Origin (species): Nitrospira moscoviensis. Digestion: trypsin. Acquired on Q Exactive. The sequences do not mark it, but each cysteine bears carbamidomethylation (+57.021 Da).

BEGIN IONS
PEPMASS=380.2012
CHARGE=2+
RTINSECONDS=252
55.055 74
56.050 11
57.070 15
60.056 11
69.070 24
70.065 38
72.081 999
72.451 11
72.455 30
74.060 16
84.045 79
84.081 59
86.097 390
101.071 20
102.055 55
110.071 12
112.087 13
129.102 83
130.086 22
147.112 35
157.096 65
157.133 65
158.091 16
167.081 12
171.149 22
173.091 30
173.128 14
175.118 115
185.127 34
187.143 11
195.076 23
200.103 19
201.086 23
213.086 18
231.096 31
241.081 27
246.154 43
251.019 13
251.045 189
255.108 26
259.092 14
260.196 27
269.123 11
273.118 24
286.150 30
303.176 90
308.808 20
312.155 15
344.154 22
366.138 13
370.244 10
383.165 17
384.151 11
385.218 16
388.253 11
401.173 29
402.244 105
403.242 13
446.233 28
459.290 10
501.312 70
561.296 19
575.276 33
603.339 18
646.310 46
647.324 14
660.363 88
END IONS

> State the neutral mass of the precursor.
Taking the proton mass 1.00728 off the m/z and then multiplying by 2 gives 758.388 Da.

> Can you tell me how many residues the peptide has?
A total of 7 residues.

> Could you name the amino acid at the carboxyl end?
Residue: arginine (R).

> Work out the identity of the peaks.
y1 (175.118); y2 (246.154); y4 (446.233); y5 (575.276); y6 (646.310); b2 (185.127); y1-17 (158.091); a2 (157.133); imm E-18 (84.045); imm L/I (86.097); imm E (102.055); imm R-17 (112.087)

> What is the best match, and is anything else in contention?
IAEAEAR, secure, 99%
Another precursor seems to contribute: VGGSAQIK/2 at m/z 380.22, with y1 (147.112); b2 (157.096); y2 (260.196); y3 (388.253); y4 (459.290); y6 (603.339); y7 (660.363)